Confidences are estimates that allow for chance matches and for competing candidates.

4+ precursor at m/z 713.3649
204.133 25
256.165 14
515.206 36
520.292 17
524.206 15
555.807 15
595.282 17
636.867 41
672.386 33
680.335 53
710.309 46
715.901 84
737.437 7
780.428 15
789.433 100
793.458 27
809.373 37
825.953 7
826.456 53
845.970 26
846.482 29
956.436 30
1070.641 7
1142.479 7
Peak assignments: 204.133 is y2+ +GK, 1070.641 is y11+, 636.867 is y13++ +TT, 672.386 is y14++ +A, 715.901 is y15++ +S, 789.433 is y16++ +F, 845.970 is y17++ +L, 524.206 is b8++, 780.428 is y16-H2O++, 515.206 is b8-H2O++, 1142.479 is b9-H2O+, 256.165 is int AAL
Interpretation: EC(+57.02)ENREQTLLFSATTGGAALRDIIGK
Assignment confidence: highly likely
Other contenders: -
Modifications: carbamidomethylation on C2
Matched intensity: 54%
Protein match: ATP-dependent DEAD-box RNA helicase require for 50S ribosomal subunit biogenesis (srmB, Q88ED3)
Order not shown by the fragments: E1-T8, G16-I24, G25-K26

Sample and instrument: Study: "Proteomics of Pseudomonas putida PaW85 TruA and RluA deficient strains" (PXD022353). The analysed material came from Pseudomonas putida KT2440. Sample details: strain: PaW85 (KT2440 isogenic); material: whole cells; genotype: rluA deletion; medium: M9 glucose + casamino acids; time: mid-log phase. The enzyme used for digestion was trypsin. The instrument was LTQ Orbitrap XL.